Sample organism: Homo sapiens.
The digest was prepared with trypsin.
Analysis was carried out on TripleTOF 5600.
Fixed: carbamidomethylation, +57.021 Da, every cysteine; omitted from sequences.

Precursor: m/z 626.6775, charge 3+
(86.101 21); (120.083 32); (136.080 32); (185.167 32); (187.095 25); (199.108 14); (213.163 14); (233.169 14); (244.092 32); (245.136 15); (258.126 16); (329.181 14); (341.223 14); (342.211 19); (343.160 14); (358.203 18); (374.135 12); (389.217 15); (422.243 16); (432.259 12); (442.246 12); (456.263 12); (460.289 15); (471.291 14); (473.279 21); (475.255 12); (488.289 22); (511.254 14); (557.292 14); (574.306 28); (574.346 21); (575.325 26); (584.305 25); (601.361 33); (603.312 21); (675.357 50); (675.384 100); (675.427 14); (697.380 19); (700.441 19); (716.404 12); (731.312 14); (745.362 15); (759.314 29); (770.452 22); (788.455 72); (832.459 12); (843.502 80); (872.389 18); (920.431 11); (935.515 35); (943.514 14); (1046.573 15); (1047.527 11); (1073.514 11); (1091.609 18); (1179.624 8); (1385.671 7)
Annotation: 120.083 = F immonium; 185.167 = a2; 213.163 = b2; 329.181 = y6-18^2; 341.223 = b3; 342.211 = y3-17; 343.160 = VDQ internal; 389.217 = LQF internal; 456.263 = y4-17; 460.289 = a4; 473.279 = y4; 475.255 = FLVD internal; 488.289 = b4; 601.361 = b5; 675.384 = y6; 700.441 = b6; 770.452 = y7-18; 788.455 = y7; 935.515 = y8; 943.514 = b8; 1046.573 = y9-17
Suggested sequence: VLQFLVDQFLTTNIAR
Confidence: almost certain, 99%
Competing matches: none
Elemental formula: C87H140N22O24
Monoisotopic mass: 1877.0411 Da
Precursor mass error: -16.2 ppm
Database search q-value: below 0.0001
Protein: Nucleosome-remodeling factor subunit BPTF (BPTF, Q12830)
Protein positions: 363-378
Protein's organism: Homo sapiens